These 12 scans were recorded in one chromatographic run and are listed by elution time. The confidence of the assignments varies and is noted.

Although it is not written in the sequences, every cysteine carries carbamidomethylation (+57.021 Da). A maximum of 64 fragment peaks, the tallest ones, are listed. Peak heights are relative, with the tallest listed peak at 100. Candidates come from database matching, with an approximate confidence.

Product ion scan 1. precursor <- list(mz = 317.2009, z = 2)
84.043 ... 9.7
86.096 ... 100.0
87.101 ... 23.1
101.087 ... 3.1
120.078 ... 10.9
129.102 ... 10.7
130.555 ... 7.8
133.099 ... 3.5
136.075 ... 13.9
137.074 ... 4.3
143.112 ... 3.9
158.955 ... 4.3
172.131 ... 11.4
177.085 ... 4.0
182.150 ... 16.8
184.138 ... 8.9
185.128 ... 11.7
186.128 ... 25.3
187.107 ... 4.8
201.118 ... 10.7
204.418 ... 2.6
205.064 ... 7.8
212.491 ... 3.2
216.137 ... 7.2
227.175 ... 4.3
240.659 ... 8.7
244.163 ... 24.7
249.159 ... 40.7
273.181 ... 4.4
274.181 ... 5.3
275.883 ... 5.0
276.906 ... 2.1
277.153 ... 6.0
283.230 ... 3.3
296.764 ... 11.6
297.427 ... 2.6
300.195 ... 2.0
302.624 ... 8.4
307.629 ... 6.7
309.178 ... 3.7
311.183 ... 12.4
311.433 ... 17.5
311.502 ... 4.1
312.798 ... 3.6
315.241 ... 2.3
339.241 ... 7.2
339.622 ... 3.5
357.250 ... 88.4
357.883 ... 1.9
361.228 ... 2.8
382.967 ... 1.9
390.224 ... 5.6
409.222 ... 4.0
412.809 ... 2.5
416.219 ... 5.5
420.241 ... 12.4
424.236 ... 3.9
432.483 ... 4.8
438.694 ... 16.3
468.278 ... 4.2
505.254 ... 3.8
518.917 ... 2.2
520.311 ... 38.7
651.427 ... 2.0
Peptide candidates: none found

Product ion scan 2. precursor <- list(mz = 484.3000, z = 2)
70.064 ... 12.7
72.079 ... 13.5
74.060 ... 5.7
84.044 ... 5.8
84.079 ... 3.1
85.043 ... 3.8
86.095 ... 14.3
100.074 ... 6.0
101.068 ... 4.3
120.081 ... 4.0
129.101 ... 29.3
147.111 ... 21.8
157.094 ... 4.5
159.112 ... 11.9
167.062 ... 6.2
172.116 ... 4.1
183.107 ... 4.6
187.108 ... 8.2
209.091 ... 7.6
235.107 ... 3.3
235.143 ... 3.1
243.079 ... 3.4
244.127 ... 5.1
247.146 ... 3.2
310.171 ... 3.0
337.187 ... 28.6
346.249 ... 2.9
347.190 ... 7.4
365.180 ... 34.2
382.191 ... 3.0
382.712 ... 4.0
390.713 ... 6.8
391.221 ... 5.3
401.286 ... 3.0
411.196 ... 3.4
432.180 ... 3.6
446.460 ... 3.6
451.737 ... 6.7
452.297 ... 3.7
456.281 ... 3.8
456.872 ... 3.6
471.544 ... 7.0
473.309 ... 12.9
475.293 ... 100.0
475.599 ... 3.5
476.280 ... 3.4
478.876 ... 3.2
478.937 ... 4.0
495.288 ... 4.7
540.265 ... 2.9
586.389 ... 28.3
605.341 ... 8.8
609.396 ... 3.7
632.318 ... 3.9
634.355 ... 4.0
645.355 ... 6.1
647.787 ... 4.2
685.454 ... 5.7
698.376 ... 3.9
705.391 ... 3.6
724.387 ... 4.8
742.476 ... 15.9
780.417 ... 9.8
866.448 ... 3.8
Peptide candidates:
1. QPGVLQVVK (85%)
2. other (15%)
Matched intensity: 59% | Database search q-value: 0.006
Annotated peaks: 475.293 = precursor-H2O(2+), 365.180 = b4-NH3, 129.101 = y1-H2O, 586.389 = y5, 147.111 = y1, 742.476 = y7, 86.095 = L/I immonium, 72.079 = V immonium, 473.309 = y4, 70.064 = P immonium, 605.341 = b6-H2O, 209.091 = b2-NH3, 84.044 = Q-NH3 immonium, 685.454 = y6, 495.288 = b5, 157.094 = GV internal, 101.068 = a1, 456.281 = y4-NH3, 705.391 = b7-NH3, 84.079 = K-NH3 immonium

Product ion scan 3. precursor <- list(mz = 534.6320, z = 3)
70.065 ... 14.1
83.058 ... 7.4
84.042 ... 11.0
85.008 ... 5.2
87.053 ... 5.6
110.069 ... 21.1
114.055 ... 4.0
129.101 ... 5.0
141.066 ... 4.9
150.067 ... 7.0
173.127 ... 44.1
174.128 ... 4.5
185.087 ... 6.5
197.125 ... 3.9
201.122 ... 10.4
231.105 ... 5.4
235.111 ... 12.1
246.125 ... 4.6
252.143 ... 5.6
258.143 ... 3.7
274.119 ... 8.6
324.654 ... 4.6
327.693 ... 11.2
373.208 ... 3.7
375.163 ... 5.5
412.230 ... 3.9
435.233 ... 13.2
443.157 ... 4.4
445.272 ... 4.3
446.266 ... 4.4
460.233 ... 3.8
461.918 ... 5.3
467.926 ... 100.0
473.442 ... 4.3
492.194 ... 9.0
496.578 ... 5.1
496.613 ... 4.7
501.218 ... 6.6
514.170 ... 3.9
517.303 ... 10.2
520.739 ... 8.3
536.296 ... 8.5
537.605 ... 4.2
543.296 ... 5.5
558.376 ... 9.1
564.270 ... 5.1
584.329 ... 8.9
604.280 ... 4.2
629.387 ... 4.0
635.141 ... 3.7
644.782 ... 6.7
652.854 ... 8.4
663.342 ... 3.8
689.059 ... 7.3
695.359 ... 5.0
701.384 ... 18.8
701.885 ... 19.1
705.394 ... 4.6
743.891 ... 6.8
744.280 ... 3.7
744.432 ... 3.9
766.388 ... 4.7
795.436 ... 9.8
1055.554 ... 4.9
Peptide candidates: unknown

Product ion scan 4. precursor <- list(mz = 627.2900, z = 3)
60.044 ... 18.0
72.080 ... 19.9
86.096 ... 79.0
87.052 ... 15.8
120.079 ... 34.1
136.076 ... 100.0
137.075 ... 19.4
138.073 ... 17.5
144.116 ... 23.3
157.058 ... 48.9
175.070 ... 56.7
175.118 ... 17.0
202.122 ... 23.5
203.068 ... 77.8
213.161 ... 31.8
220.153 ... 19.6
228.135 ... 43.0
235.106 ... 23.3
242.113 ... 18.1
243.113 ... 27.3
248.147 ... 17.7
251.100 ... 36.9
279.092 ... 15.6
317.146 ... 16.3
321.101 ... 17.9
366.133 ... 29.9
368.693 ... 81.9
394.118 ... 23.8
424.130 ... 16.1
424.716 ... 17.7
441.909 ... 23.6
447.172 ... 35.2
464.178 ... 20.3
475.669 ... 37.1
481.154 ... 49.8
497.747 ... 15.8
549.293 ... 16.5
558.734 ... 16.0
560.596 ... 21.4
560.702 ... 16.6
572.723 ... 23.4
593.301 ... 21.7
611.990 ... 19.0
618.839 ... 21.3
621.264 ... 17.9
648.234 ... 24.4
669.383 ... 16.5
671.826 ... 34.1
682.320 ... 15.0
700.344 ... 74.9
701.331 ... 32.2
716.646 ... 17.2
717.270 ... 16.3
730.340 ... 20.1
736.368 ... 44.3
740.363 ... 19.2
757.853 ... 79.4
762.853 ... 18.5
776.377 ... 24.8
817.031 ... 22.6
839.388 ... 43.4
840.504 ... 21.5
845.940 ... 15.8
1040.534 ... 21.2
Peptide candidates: no reliable match

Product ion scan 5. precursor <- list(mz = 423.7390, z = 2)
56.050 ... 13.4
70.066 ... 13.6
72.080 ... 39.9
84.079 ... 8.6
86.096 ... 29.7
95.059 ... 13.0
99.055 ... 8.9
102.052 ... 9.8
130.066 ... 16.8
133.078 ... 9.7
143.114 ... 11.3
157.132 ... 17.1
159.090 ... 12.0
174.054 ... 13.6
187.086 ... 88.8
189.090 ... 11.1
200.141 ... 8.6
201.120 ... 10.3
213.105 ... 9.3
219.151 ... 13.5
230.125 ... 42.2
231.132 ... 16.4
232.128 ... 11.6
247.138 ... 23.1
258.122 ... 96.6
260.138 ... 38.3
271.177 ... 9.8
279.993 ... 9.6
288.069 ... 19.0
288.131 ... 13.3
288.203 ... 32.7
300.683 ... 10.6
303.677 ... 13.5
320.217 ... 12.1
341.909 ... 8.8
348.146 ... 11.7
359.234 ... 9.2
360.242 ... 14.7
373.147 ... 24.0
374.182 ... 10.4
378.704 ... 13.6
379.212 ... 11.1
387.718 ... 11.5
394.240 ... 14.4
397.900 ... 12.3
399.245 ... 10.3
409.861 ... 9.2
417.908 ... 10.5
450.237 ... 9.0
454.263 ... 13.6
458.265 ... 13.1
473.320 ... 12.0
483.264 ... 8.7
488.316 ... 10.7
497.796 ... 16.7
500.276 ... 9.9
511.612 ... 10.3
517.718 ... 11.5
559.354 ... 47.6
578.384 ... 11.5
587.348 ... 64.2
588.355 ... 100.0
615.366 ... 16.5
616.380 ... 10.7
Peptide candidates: not identified

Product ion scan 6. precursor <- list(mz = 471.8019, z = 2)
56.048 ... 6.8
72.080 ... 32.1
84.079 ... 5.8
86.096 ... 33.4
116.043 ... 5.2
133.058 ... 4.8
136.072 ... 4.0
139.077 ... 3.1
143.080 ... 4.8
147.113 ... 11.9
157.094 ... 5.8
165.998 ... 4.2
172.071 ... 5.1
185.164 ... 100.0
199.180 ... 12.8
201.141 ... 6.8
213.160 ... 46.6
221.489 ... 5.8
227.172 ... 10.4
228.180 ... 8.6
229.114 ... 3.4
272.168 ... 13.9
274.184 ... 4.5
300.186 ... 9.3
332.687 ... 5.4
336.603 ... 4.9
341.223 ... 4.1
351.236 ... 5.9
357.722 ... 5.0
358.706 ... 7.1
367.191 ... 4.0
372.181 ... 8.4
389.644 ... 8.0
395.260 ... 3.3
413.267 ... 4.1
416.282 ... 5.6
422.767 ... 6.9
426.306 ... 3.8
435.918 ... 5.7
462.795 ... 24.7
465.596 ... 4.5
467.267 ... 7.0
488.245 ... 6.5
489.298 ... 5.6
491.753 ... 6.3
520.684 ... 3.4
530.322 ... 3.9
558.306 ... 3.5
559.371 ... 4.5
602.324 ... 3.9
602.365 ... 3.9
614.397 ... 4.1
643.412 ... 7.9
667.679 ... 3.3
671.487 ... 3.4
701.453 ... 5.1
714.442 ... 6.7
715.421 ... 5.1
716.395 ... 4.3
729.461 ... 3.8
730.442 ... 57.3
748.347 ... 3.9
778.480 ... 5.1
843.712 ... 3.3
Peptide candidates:
1. VLSINGIVK (50%)
2. other (50%)
Annotated peaks: 185.164 = a2, 730.442 = y7, 213.160 = b2, 86.096 = L/I immonium, 72.080 = V immonium, 462.795 = precursor-H2O(2+), 147.113 = y1, 300.186 = b3, 643.412 = y6, 84.079 = K-NH3 immonium, 416.282 = y4, 778.480 = b8-H2O, 172.071 = NG internal, 413.267 = y8-H2O(2+), 530.322 = y5, 395.260 = b4-H2O

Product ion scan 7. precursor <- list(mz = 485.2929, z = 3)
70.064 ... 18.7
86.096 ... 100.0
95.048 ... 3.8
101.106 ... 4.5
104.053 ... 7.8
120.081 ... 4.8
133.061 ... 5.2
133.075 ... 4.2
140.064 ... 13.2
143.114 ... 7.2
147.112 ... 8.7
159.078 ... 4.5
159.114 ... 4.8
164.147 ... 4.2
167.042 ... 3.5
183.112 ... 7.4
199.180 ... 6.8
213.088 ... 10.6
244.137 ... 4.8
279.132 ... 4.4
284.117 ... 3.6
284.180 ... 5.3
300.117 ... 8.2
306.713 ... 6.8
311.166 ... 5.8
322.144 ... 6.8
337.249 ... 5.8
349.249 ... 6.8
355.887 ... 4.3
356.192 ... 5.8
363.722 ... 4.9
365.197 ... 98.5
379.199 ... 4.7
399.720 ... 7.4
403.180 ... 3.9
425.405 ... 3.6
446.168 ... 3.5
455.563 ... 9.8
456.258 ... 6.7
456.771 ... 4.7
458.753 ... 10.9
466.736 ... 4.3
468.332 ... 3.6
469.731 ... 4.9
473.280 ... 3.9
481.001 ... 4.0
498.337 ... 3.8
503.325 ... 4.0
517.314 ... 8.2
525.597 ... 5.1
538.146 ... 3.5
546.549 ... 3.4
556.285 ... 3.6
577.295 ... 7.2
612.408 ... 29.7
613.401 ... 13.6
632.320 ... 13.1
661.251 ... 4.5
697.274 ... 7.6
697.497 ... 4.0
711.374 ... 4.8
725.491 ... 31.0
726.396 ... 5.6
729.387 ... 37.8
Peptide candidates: unidentified

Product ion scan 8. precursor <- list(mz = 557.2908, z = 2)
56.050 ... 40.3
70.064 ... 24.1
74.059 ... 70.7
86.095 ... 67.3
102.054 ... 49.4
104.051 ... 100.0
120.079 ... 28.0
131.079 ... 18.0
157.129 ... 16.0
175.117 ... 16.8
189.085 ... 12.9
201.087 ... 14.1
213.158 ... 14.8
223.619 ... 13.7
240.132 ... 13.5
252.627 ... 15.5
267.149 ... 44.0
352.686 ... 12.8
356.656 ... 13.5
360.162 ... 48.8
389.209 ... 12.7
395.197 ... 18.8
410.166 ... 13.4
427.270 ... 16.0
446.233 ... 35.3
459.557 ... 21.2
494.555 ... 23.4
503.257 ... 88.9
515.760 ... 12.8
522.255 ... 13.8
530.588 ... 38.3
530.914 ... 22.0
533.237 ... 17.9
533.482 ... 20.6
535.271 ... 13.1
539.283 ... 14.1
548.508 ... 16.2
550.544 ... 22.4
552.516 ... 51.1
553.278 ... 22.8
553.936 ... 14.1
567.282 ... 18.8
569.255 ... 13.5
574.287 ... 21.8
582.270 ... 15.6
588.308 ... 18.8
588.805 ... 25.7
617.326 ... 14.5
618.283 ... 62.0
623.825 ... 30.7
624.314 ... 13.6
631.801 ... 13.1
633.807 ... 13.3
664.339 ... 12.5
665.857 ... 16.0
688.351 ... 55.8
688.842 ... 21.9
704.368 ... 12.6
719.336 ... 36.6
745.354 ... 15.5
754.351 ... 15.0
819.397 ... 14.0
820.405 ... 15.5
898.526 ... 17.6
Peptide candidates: unidentified

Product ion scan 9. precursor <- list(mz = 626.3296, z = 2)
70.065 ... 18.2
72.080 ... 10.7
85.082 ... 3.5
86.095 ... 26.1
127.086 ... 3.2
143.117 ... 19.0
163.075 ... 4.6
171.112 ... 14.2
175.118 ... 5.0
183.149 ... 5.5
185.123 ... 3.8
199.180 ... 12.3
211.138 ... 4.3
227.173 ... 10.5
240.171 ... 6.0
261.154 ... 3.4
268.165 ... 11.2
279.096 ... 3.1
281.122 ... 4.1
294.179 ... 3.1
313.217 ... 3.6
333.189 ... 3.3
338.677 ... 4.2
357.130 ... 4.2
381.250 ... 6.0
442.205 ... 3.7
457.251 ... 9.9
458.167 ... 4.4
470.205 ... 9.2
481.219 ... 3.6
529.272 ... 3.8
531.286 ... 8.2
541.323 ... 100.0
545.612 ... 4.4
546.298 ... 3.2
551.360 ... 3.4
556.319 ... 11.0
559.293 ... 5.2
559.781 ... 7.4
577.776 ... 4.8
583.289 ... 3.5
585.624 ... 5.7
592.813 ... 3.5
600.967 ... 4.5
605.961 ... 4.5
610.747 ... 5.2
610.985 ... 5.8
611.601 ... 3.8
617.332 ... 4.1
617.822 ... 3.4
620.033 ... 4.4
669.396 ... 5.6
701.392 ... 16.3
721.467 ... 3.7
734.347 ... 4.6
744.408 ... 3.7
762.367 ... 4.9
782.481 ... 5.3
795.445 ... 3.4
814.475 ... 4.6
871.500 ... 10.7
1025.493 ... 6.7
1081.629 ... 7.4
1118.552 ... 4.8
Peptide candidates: no confident match
Some peaks fit a peptide that may have been co-isolated: AVPLGLGLGGLER (2+, m/z 626.37): 171.112 = b2, 175.118 = y1, 268.165 = b3, 381.250 = b4, 531.286 = y5, 701.392 = y7, 814.475 = y8, 871.500 = y9

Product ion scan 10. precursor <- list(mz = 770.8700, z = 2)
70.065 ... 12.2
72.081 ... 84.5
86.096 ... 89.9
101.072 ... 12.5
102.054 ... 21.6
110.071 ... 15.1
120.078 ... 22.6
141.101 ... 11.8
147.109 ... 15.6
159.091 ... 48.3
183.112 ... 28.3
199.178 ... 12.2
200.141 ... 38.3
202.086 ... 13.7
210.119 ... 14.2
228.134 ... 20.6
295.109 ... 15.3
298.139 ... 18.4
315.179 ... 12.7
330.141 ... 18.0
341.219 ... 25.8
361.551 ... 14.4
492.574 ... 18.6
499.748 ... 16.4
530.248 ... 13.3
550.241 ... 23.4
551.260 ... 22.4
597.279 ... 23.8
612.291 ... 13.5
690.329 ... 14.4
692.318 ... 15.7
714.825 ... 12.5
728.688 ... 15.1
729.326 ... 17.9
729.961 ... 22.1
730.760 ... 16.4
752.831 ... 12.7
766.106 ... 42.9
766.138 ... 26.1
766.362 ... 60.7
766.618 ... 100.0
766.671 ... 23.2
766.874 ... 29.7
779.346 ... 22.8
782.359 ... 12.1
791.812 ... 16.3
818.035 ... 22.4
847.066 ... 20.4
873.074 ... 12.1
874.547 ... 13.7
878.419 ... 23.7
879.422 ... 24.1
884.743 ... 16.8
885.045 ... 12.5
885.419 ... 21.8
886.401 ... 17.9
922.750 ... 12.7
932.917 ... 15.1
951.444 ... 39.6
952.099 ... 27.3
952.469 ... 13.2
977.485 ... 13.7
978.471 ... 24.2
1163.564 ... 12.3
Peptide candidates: no reliable match

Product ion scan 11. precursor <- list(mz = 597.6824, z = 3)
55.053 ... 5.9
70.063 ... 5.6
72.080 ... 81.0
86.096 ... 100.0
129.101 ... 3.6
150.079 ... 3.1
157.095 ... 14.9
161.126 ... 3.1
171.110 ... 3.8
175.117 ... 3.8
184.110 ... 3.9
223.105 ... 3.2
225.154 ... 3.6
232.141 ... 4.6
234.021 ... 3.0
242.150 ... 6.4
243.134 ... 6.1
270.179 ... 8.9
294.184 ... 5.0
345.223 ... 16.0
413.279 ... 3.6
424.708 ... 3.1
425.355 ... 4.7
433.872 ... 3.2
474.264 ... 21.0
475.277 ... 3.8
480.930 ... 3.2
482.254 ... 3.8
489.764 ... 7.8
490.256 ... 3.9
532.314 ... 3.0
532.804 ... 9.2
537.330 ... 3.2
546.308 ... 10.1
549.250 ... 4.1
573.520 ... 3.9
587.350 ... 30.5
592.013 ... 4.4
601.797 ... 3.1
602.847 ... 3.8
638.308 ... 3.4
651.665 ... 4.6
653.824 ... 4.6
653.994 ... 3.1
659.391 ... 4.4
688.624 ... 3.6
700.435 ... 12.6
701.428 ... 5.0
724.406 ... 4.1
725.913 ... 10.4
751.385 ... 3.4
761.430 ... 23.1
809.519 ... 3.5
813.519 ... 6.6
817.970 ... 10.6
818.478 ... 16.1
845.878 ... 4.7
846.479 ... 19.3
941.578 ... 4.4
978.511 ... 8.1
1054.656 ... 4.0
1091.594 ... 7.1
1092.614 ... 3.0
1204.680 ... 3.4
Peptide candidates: not identified

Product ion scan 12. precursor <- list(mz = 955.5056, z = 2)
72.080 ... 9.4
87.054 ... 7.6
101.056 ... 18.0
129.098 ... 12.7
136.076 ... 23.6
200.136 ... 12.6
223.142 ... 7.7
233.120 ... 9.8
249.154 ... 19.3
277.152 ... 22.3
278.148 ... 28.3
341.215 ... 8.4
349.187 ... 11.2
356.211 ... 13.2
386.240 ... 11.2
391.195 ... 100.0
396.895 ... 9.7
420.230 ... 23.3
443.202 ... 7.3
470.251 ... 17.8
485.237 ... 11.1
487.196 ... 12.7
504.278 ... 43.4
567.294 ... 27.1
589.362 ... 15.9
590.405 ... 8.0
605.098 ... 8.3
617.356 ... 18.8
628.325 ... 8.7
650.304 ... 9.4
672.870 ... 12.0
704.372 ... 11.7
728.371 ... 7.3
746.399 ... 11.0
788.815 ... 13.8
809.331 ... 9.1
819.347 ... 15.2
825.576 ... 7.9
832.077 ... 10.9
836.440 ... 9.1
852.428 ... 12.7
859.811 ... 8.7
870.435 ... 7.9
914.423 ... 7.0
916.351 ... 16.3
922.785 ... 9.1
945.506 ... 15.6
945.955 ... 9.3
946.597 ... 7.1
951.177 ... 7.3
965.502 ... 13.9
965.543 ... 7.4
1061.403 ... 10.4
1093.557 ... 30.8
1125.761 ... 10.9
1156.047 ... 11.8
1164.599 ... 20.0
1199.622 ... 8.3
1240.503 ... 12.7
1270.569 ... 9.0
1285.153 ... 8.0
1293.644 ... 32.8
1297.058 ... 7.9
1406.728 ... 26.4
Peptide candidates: unknown

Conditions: Sampled organism(s): Morus alba. Lyophilized cells washed, phenol protein extraction, methanol/ammonium acetate precipitation, trypsin digestion, C18 cleanup; Agilent 1290 UHPLC with AdvanceBio Peptide mapping column, 3-40% ACN gradient, 6550 iFunnel Q-TOF, Auto MS/MS top 20, label-free. Enzyme: trypsin. Spectra from 6550 iFunnel Q-TOF LC/MS, fragmentation method CID.